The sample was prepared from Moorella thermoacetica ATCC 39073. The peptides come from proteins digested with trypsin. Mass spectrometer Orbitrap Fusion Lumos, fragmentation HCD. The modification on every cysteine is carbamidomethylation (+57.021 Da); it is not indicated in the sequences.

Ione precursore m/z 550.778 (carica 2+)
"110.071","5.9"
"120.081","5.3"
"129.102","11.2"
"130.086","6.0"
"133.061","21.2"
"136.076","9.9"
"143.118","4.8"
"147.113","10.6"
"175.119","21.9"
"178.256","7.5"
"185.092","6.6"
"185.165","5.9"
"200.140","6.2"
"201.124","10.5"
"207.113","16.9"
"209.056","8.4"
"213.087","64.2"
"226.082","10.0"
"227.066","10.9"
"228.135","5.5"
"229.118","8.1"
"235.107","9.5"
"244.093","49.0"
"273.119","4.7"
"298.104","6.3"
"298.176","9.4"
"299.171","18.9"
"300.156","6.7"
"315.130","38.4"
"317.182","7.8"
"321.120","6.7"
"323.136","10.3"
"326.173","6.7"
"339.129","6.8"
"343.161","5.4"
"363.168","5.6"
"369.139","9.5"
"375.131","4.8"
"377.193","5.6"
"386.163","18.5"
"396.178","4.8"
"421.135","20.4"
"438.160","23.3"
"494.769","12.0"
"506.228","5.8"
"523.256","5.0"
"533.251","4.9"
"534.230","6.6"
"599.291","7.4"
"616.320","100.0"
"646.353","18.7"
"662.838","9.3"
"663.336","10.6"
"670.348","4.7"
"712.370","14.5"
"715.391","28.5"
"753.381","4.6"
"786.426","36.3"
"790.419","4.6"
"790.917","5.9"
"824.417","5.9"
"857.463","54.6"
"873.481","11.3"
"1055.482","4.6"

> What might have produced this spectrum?
DQAAVPSWAR
Certainty: 0.99

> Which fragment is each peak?
y1 175.119, int PS 185.092, b2-H2O 226.082, b2-NH3 227.066, b2 244.093, b3-NH3 298.104, b3 315.130, b4-NH3 369.139, b4 386.163, y5-NH3 599.291, y5 616.320, y6 715.391, y7 786.426, y8 857.463

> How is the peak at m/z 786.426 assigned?
m/z: 786.426 | Ion: y7 | Description: the last 7 residues (AVPSWAR), charge 1+

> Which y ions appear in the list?
y1, y5, y6, y7 and y8.

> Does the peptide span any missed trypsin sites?
None were missed.